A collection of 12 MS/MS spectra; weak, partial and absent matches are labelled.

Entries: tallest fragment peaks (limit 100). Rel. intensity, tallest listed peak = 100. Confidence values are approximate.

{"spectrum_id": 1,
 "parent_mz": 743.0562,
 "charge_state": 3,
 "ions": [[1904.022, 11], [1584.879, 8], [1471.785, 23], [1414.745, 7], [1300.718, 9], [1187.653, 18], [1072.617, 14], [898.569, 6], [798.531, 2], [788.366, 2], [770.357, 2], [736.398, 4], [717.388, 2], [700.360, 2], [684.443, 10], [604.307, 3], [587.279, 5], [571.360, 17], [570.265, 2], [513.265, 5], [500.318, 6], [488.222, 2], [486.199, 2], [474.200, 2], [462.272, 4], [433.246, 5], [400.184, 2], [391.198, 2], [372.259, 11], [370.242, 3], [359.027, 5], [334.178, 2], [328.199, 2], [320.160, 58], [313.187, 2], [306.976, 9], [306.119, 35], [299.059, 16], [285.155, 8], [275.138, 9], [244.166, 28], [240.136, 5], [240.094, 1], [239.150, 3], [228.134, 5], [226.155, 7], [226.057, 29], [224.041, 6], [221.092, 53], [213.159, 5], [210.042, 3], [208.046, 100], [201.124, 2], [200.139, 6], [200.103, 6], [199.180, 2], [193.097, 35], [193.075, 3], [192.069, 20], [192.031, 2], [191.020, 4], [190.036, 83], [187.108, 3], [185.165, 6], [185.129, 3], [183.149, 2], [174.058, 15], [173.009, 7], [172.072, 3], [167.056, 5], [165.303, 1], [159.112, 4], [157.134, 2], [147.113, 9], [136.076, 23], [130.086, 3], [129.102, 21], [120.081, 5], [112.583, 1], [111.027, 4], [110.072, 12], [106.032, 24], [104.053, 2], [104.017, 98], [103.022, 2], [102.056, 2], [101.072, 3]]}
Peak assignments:
- y1 +K, 147.113
- y2 +P, 244.166
- y3 +K, 372.259
- y10(2+), 513.265
- y14, 1471.785
- y14(2+), 736.398
- y15 +L, 1584.879
- b2 +TV, 201.124
- y1-H2O, 129.102
- y1-NH3, 130.086
- y2-H2O, 226.155
- immonium E, 102.056
- immonium Y, 136.076
Putative peptide: TVTPEN[Deamidated]LAYVIYTSGSTGKPK - 45%; or TVTPENLAYVIYTSGSTGKPK at M+1 - 10%
Deamidation and a 13C precursor both add about 1 Da.

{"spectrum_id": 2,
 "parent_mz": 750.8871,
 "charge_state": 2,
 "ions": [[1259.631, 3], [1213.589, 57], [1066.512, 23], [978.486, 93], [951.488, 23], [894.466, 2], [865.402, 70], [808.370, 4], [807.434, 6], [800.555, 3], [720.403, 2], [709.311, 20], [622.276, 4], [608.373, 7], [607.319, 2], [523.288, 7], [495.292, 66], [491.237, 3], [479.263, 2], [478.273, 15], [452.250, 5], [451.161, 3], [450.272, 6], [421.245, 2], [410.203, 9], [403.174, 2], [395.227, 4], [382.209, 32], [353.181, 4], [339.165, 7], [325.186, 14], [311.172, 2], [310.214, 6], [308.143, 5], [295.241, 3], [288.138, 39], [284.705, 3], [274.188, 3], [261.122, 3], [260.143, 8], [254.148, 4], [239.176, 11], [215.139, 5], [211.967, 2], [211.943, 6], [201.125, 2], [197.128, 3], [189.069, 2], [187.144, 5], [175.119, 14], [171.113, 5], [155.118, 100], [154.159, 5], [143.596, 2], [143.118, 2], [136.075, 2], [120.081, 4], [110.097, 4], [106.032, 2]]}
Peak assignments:
- y1 +R, 175.119
- y4 +AC[+71.0371]A, 491.237
- y5 +M, 622.276
- y6 +S, 709.311
- y7 +V, 808.370
- y8 +G, 865.402
- y9 +L, 978.486
- y12 +N[-17.0265]AI, 1259.631
- b2 +LG, 171.113
- b4 +AN[-17.0265], 339.165
- b5 +A, 410.203
- b6 +I, 523.288
- y3-NH3, 403.174
- a2, 143.118
- a4, 311.172
- a5, 382.209
- a6, 495.292
- AN[-17.0265]AI internal, 353.181
- N[-17.0265]AIL internal, 395.227
Putative peptide: LGAN[-17.0265]AILGVSMAC[+71.0371]AR - 40%

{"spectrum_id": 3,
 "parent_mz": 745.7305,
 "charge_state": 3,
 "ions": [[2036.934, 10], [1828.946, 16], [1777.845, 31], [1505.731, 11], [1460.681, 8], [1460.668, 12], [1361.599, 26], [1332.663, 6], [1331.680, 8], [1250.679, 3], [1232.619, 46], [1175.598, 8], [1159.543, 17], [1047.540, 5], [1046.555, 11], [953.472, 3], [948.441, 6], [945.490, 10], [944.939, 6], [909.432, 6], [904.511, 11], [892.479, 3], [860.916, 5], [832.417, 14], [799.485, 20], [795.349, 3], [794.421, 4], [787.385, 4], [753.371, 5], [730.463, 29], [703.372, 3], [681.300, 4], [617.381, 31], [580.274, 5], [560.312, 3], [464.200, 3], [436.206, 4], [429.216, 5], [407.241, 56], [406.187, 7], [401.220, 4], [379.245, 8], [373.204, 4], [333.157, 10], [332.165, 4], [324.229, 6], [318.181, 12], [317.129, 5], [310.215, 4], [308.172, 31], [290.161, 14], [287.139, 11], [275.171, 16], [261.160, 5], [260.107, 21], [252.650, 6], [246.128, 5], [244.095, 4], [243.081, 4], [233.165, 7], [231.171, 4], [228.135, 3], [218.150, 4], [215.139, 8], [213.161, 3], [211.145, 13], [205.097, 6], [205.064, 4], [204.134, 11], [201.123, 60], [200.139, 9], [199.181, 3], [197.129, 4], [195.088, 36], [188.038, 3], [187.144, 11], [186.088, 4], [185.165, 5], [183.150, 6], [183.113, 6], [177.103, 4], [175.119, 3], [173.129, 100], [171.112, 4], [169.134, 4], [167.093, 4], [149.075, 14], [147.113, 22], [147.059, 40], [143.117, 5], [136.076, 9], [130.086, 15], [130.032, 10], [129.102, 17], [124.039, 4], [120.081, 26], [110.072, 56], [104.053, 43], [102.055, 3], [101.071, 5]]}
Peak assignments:
- y1 +K, 147.113
- y2 +G, 204.134
- y3 +A, 275.171
- y5 +RE, 560.312
- y6 +E[+14.0157], 703.372
- y7 +E, 832.417
- y8 +L, 945.490
- y9 +T, 1046.555
- y10 +E, 1175.598
- y11 +G, 1232.619
- y12 +V, 1331.680
- y13 +C[+71.0371], 1505.731
- y13(2+), 753.371
- y16 +PII, 1828.946
- b2 +HG, 195.088
- b3 +I, 308.172
- b4 +V, 407.241
- b5(2+) +P, 252.650
- b6 +I, 617.381
- b7 +I, 730.463
- b8 +C[+71.0371], 904.511
- y1-H2O, 129.102
- y1-NH3, 130.086
- b3-H2O, 290.161
- a2, 167.093
- a4, 379.245
- IVP internal, 310.215
- PII internal, 324.229
- IIC[+71.0371] internal, 401.220
- immonium E, 102.055
- immonium H, 110.072
Putative peptide: HGIVPIIC[+71.0371]VGETLEE[+14.0157]REAGK - 30%

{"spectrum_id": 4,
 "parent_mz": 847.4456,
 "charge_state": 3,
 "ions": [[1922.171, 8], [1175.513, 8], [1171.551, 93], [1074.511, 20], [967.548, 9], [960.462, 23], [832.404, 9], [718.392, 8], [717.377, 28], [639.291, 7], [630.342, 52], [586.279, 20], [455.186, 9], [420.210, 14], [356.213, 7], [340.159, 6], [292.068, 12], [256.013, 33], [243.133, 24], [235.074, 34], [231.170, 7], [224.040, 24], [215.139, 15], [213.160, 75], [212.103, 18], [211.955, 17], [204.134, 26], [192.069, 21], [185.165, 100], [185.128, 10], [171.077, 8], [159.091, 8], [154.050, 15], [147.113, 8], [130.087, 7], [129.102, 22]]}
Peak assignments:
- y1 +K, 147.113
- y2 +G, 204.134
- y4 +SE, 420.210
- y6 +PL, 630.342
- y7 +S, 717.377
- y8 +D, 832.404
- y9 +Q, 960.462
- y10 +N, 1074.511
- y11 +P, 1171.551
- y11(2+), 586.279
- b2 +LV, 213.160
- b9, 967.548
- y1-H2O, 129.102
- y1-NH3, 130.087
- a2, 185.165
- PN internal, 212.103
- IT internal, 215.139
- LE internal, 243.133
- PNQ internal, 340.159
- PNQD internal, 455.186
Putative peptide: LVVNNGKLEITSTPNQDSPLSEGK - 90%
Monoisotopic mass: 2539.3130 Da
Mass error: +0.8 ppm
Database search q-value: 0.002

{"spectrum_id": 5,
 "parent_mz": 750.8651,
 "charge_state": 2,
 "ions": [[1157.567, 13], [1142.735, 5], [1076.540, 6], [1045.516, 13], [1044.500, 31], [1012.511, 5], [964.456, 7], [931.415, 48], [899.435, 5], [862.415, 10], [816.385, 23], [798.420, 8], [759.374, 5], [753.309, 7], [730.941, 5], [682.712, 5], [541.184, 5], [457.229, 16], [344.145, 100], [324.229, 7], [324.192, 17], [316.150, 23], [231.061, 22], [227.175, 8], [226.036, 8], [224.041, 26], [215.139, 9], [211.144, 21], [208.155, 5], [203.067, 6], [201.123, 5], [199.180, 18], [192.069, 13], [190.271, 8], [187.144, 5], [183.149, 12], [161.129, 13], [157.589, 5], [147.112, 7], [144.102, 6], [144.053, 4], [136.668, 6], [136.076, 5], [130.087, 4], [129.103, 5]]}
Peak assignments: none made
Putative peptide: no reliable match

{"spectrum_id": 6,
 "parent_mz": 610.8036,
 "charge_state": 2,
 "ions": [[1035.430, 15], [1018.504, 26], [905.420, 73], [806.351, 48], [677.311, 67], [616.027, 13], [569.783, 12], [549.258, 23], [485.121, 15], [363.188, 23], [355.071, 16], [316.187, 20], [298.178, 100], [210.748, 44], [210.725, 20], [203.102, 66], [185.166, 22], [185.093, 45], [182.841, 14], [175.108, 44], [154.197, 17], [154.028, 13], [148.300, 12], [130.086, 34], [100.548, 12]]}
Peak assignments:
- y3 +TDK, 363.188
- y7, 677.311
- y8 +E, 806.351
- y9 +V, 905.420
- y10 +I, 1018.504
- b2 +TT, 203.102
- b3 +I, 316.187
- y1-NH3, 130.086
- b2-H2O, 185.093
- b3-H2O, 298.178
- a2, 175.108
Putative peptide: TTIVEGAGETDK - 99%
Monoisotopic mass: 1219.5932 Da
Mass error: -0.5 ppm
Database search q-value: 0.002

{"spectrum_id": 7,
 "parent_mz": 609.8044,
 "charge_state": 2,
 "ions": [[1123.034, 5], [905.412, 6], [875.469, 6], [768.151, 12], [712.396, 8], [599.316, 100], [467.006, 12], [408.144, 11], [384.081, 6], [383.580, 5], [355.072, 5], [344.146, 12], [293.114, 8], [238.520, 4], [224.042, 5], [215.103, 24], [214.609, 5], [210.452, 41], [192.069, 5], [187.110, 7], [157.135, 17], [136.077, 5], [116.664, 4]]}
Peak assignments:
- y5, 599.316
- y6 +I, 712.396
- y7 +Y, 875.469
- b2 +VD, 215.103
- b3 +E, 344.146
- a2, 187.110
- EY internal, 293.114
- DEY internal, 408.144
- immonium Y, 136.077
Putative peptide: VDEYIPTPER - 85%
Monoisotopic mass: 1217.5928 Da
Mass error: +1.2 ppm
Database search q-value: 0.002

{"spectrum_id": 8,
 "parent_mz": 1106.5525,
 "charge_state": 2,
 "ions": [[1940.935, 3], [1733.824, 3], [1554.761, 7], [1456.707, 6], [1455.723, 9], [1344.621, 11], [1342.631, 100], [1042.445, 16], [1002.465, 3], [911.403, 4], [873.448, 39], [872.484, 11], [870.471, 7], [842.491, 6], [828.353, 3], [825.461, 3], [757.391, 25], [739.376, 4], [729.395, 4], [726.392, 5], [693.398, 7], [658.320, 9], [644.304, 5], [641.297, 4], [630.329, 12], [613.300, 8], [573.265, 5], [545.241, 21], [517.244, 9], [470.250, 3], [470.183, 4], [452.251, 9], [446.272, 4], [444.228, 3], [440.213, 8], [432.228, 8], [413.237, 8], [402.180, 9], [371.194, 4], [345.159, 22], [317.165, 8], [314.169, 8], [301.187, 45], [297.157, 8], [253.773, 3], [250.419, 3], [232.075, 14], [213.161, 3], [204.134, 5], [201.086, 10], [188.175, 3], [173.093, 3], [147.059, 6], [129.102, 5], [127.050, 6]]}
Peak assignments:
- y2 +GK, 204.134
- y3 +P, 301.187
- y4 +M, 432.228
- y9, 873.448
- y13, 1342.631
- y14 +I, 1455.723
- b2 +C[+71.0371]G, 232.075
- b3 +I, 345.159
- b4 +G, 402.180
- b5 +E[+14.0157], 545.241
- b6 +I, 658.320
- b7 +V, 757.391
- b8 +I, 870.471
- y1-H2O, 129.102
- b7-H2O, 739.376
- a1, 147.059
- a3, 317.165
- a5, 517.244
- a6, 630.329
- a7, 729.395
- GE[+14.0157]-CO internal, 173.093
- GE[+14.0157] internal, 201.086
- IV internal, 213.161
- IGE[+14.0157] internal, 314.169
- GIGE[+14.0157] internal, 371.194
- GE[+14.0157]IV internal, 413.237
Putative peptide: C[+71.0371]GIGE[+14.0157]IVIPENEPGSSIMPGK - 40%

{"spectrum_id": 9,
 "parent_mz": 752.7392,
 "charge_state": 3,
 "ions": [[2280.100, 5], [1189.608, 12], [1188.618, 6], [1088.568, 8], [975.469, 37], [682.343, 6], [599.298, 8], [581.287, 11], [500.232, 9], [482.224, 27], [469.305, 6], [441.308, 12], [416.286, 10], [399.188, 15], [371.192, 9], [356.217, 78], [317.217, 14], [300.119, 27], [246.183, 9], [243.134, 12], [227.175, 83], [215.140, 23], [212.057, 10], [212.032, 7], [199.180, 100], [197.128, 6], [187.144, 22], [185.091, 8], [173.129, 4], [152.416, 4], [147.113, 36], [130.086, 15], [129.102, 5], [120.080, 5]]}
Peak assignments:
- y1 +K, 147.113
- y2 +V, 246.183
- y3 +A, 317.217
- y4 +V, 416.286
- y9, 975.469
- y10 +L, 1088.568
- y11 +T, 1189.608
- b2 +LL, 227.175
- b3 +E, 356.217
- b4 +I, 469.305
- y1-H2O, 129.102
- y1-NH3, 130.086
- a2, 199.180
- a4, 441.308
- PS internal, 185.091
- TL-CO internal, 187.144
- TL-H2O internal, 197.128
- TL internal, 215.140
- LE internal, 243.134
- PSD internal, 300.119
- PSDV internal, 399.188
- PSDVT internal, 500.232
Putative peptide: LLEIPSDVTVTLN[Deamidated]DNNTVAVK - 35%; or LLEIPSDVTVTLNDN[Deamidated]NTVAVK - 30%; or LLEIPSDVTVTLNDNN[Deamidated]TVAVK - 25%
Same sequence; the site is what is uncertain.

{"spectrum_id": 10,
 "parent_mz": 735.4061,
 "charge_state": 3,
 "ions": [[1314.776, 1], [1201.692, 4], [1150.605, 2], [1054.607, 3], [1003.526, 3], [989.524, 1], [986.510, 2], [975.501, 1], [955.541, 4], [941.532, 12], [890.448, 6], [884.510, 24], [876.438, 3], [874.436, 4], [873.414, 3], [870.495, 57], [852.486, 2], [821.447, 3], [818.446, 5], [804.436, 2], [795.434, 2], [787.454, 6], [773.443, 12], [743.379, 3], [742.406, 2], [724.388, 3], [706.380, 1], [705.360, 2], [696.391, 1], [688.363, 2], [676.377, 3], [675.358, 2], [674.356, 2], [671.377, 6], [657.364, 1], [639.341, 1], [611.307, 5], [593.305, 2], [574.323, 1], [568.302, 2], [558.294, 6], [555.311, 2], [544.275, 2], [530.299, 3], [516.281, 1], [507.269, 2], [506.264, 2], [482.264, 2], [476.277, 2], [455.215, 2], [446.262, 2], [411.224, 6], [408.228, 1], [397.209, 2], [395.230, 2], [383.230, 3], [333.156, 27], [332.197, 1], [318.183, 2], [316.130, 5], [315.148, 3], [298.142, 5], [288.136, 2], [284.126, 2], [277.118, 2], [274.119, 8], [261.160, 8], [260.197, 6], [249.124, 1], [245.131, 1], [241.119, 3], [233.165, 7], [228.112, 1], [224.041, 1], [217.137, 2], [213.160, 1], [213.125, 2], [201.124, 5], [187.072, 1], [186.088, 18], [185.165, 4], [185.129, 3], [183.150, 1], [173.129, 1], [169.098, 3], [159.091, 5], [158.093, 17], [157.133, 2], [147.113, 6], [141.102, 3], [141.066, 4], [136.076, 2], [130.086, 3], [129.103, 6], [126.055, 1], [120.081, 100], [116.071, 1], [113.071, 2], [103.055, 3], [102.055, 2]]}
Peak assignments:
- y1 +K, 147.113
- y2 +L, 260.197
- y4 +SE, 476.277
- y6 +SL, 676.377
- y7 +P, 773.443
- y8 +P, 870.495
- y9 +A, 941.532
- y10 +L, 1054.607
- y11 +F, 1201.692
- y12 +I, 1314.776
- b2 +NA, 186.088
- b3 +F, 333.156
- b7, 743.379
- b8 +F, 890.448
- b9 +I, 1003.526
- b10 +F, 1150.605
- y1-H2O, 129.103
- y1-NH3, 130.086
- y8-H2O, 852.486
- b3-H2O, 315.148
- b3-NH3, 316.130
- b8-NH3, 873.414
- b9-NH3, 986.510
- a2, 158.093
- AP-CO internal, 141.102
- LA-CO internal, 157.133
- AP internal, 169.098
- SL-CO internal, 173.129
- LA internal, 185.129
- SL internal, 201.124
- PE[Methyl]-CO internal, 213.125
- LF-CO internal, 233.165
- PE[Methyl] internal, 241.119
- FP internal, 245.131
- LF internal, 261.160
- PE[Methyl]G internal, 298.142
- GLF internal, 318.183
- FLA internal, 332.197
- PPSL internal, 395.230
- FIF internal, 408.228
- PE[Methyl]GL internal, 411.224
- PPSLS internal, 482.264
- PE[Methyl]GLF internal, 558.294
- PPSLSE internal, 611.307
- PE[Methyl]GLFI internal, 671.377
- immonium E, 102.055
- immonium F, 120.081
Putative peptide: NAFPE[Methyl]GLFIFLAPPSLSELK - 85%
Monoisotopic mass: 2203.1929 Da
Mass error: +1.6 ppm
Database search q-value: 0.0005

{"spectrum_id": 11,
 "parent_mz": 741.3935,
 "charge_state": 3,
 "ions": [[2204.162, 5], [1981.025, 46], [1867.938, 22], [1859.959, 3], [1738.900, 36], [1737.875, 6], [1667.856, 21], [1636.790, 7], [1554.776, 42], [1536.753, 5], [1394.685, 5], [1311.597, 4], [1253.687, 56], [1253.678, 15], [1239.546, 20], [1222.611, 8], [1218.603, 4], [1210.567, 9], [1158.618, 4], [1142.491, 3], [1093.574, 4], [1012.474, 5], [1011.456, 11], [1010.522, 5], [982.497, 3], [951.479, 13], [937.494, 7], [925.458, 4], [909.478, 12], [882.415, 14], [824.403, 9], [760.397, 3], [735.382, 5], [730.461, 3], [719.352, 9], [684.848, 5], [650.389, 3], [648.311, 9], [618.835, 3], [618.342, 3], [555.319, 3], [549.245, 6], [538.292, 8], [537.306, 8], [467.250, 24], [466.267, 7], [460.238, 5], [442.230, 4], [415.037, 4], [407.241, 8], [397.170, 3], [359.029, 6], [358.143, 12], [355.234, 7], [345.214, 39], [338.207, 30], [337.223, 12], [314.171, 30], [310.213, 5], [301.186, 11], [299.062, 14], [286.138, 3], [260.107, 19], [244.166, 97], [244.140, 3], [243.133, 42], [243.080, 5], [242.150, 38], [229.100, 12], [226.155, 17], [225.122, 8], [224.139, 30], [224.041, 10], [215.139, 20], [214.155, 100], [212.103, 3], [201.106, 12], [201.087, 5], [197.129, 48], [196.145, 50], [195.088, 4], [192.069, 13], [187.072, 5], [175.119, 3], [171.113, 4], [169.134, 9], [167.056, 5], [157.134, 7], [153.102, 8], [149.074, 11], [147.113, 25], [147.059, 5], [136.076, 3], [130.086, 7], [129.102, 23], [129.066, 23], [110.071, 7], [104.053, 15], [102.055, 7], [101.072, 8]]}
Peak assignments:
- y1 +K, 147.113
- y2 +P, 244.166
- y3 +T, 345.214
- y4 +D, 460.238
- y11, 1253.687
- y14 +GED, 1554.776
- y15 +I, 1667.856
- y16 +A, 1738.900
- y17 +E, 1867.938
- y18 +L, 1981.025
- b2 +QI, 242.150
- b3 +L, 355.234
- b5 +EA, 555.319
- b14, 1536.753
- y1-H2O, 129.102
- y1-NH3, 130.086
- y2-H2O, 226.155
- y4-H2O, 442.230
- y11-H2O(2+), 618.342
- y11-NH3(2+), 618.835
- y18-NH3(2+), 982.497
- b2-H2O, 224.139
- b2-NH3, 225.122
- b3-H2O, 337.223
- b3-NH3, 338.207
- b4-H2O, 466.267
- b4-NH3, 467.250
- b5-H2O, 537.306
- b5-NH3, 538.292
- b6-H2O, 650.389
- b9-H2O, 951.479
- b17-H2O, 1859.959
- a1, 101.072
- a2, 214.155
- IG internal, 171.113
- GE internal, 187.072
- EA internal, 201.087
- PN internal, 212.103
- LE-CO internal, 215.139
- LE internal, 243.133
- LEA internal, 314.171
- immonium E, 102.055
Putative peptide: QILEAIGEDPNRE[Methyl]GLLDTPK - 55%; or QILEAIGEDPNR[Methyl]EGLLDTPK - 35%
Same sequence; the site is what is uncertain.

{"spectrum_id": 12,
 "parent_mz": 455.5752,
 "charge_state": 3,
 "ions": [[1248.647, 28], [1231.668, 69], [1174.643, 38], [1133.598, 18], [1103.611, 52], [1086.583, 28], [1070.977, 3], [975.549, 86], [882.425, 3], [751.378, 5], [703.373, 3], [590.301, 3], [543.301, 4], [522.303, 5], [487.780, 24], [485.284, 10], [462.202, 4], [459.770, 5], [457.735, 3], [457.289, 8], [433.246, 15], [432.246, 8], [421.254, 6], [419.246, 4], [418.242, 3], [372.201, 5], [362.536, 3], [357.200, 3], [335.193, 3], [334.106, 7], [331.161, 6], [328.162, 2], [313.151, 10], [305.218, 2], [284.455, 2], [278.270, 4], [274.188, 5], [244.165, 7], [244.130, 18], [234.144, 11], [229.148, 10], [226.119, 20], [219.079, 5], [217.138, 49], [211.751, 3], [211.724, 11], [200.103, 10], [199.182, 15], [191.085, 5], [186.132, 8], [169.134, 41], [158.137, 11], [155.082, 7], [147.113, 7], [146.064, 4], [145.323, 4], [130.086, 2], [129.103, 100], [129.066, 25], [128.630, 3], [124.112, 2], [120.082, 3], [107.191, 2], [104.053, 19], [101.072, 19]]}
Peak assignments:
- y2 +VR, 274.188
- y3 +F, 421.254
- y4 +T, 522.303
- y6 +ND, 751.378
- b4, 372.201
- b5 +I, 485.284
- b5-H2O(2+), 234.144
- a5, 457.289
- immonium Q, 101.072
- immonium F, 120.082
Putative peptide: ARGSIQNDTFVR at M+1 - 80%

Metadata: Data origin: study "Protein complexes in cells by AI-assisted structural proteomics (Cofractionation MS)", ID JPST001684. The sample was prepared from Bacillus subtilis subsp. subtilis str. 168. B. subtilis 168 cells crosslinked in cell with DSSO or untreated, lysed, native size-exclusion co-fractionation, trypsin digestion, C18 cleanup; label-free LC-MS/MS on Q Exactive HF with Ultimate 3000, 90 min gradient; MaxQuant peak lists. The digest was prepared with trypsin.